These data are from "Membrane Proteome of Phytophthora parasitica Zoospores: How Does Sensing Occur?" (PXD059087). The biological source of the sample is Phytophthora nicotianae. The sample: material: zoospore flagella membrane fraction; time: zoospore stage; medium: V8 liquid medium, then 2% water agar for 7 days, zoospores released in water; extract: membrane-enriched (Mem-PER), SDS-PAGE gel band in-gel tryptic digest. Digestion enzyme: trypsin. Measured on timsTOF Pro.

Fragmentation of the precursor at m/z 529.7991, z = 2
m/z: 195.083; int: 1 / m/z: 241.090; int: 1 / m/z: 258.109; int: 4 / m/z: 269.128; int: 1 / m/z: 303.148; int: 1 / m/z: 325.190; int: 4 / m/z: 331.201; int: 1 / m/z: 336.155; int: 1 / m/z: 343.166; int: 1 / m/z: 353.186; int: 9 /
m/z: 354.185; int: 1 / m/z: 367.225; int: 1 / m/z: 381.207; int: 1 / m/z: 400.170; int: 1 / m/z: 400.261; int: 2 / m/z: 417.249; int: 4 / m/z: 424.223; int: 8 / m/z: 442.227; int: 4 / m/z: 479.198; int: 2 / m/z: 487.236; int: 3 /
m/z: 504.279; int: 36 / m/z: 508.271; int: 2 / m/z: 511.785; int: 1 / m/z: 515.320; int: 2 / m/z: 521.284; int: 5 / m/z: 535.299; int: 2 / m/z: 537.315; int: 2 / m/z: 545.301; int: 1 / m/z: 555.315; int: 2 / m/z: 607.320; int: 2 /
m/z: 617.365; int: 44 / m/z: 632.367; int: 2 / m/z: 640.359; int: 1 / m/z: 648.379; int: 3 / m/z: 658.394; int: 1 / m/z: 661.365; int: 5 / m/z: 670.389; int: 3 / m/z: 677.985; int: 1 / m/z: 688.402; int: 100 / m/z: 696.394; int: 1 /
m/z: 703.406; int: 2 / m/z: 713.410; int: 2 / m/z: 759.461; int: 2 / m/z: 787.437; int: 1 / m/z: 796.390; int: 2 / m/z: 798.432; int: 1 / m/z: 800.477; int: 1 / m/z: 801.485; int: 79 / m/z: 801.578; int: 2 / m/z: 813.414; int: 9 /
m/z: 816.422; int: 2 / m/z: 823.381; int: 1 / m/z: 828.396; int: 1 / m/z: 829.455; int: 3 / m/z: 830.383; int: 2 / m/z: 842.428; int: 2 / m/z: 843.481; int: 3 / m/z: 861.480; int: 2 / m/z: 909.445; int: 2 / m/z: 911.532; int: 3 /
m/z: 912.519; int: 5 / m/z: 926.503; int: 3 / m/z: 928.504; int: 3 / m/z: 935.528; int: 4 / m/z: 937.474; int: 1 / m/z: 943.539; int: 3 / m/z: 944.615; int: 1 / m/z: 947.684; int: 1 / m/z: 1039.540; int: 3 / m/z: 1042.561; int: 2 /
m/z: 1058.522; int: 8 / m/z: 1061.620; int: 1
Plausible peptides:
1. EQIALSIER 99%
Molecular formula: C45H79N13O16 | Monoisotopic mass: 1057.5768 Da | Bond coverage: 5 of 8 | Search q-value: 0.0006 | Residues whose order the peaks leave open: E1-Q2, I7-R9
Assignments:
258.109 b(2)+
353.186 b(3)-H2O+
417.249 y(3)+
424.223 b(4)-H2O+
442.227 b(4)+
504.279 y(4)+
521.284 precursor-NH3++
555.315 b(5)+
617.365 y(5)+
670.389 y(6)-H2O+
688.402 y(6)+
801.485 y(7)+
911.532 y(8)-H2O+
912.519 y(8)-NH3+